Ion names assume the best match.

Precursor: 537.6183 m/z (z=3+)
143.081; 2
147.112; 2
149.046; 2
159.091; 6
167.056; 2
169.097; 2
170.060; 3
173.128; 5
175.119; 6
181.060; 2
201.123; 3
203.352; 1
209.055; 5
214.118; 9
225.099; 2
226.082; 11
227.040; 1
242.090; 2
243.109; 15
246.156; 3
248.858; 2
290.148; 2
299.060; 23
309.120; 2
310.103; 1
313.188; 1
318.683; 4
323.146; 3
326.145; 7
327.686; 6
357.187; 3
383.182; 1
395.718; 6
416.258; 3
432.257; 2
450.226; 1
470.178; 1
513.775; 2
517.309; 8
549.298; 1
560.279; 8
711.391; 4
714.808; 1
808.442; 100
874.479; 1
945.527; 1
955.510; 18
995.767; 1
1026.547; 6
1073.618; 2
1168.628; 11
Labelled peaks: 143.081 -> int(AA); 173.128 -> int(TV-28); 175.119 -> y1; 201.123 -> int(TV); 214.118 -> int(AAA); 225.099 -> b2-18; 226.082 -> b2-17; 243.109 -> b2; 290.148 -> int(AAF); 313.188 -> int(VAAA); 318.683 -> y6-18^2; 326.145 -> b3-18; 327.686 -> y6^2; 395.718 -> y8-18^2; 416.258 -> y4; 513.775 -> y10^2; 517.309 -> y5; 549.298 -> y11^2; 711.391 -> y7; 808.442 -> y8; 955.510 -> y9; 1026.547 -> y10; 1168.628 -> y12
Proposed peptide: NQTVAAAFPGHTAAVR [99%]
PTMs: none
Formula: C70H111N23O21
Calculated monoisotopic mass: 1609.8325 Da
Precursor mass error: +0.4 ppm
Cleavages seen: 11 of 15
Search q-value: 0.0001
Protein match: Pre-mRNA-processing factor 19 (prp-19, Q10051)
Organism: Caenorhabditis elegans
Measured neutral mass: 1609.833 Da

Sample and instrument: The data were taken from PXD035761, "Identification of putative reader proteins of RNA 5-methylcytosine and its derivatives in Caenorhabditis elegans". Source species: Caenorhabditis elegans. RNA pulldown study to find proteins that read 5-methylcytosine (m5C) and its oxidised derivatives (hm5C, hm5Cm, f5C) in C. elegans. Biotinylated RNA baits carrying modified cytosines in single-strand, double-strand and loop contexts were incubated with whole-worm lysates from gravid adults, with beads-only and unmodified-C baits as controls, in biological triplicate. The digestion used trypsin. Which instrument? Q Exactive. Peaks come from MaxQuant's processed lists, in which most multiply charged fragments are given as 1+.